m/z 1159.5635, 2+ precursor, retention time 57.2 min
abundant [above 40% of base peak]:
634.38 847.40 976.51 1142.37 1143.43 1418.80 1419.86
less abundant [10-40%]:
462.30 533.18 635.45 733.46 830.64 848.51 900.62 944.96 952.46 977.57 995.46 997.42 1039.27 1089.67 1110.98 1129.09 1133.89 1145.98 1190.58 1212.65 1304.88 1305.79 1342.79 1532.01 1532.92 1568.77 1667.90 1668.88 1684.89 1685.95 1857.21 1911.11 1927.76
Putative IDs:
  LESTQNNLNNTLENVTAAESR [favoured]
  LESTQNNLNNTIENVTAAESR [outside chance]
Leucine and isoleucine cannot be told apart here.
Assignments, assuming the first: 634.38 y6; 976.51 y9; 1418.80 y13; 1419.86 y13 M+1; 847.40 y8; 1089.67 y10; 462.30 y4; 1532.01 y14; 977.57 y9 M+1; 733.46 y7; 944.96 y17^2; 1304.88 y12; 1305.79 y12 M+1; 1190.58 y11; 1667.90 b15-NH3; 1212.65 b11-NH3; 1685.95 b15 M+1; 1684.89 b15; 900.62 b8; 995.46 y18^2; 635.45 y6 M+1; 848.51 y8 M+1; 1532.92 y14 M+1; 1568.77 b14-NH3; 997.42 b9-NH3; 1342.79 b12; 533.18 y5

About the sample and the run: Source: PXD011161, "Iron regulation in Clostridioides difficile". Species of origin: Clostridioides difficile 050-P50-2011. Sample conditions: material: cells (cytoplasmic proteome); genotype: wild type; treatment: high iron; dose: 15 µM iron; time: exponential growth phase; medium: Clostridium difficile minimal medium (CDMM). The peptides result from digestion with trypsin. Fragmentation by CID; spectra measured on LTQ Orbitrap Elite. The fragment scans are low resolution (about ±0.5 m/z).